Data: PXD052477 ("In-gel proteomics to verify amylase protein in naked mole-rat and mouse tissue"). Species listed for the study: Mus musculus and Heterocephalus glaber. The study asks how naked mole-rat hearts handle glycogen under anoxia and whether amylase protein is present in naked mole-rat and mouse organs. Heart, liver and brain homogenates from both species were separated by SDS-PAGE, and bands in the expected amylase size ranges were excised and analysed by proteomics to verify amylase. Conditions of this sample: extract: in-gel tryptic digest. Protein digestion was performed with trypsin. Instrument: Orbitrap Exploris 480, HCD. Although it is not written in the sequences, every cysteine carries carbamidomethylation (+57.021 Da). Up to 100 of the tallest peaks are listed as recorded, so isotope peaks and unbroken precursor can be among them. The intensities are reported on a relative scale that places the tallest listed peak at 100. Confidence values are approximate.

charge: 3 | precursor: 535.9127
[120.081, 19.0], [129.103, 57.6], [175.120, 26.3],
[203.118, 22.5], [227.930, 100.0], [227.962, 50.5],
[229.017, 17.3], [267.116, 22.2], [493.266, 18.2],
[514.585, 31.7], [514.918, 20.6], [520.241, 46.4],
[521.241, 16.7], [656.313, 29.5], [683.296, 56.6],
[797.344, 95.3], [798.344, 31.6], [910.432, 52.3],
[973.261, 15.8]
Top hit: M[Oxidation]FSGEKINYTEDR
How sure: very strong, 99%
Modified residues: oxidation on M1 | Molecular formula: C68H104N18O25S | Theoretical neutral mass: 1604.7141 Da | Mass error: +1.4 ppm | Explained intensity: 61% | Cleavages seen: 6 of 12 | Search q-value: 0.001
Assignments:
175.120 → y1
520.241 → y4
683.296 → y5
797.344 → y6
910.432 → y7
656.313 → y11++
267.116 → a2
514.585 → prec-CH4SO+++
120.081 → imm(F)
514.918 → prec-CH4SO+++ isotope
521.241 → y4 isotope
798.344 → y6 isotope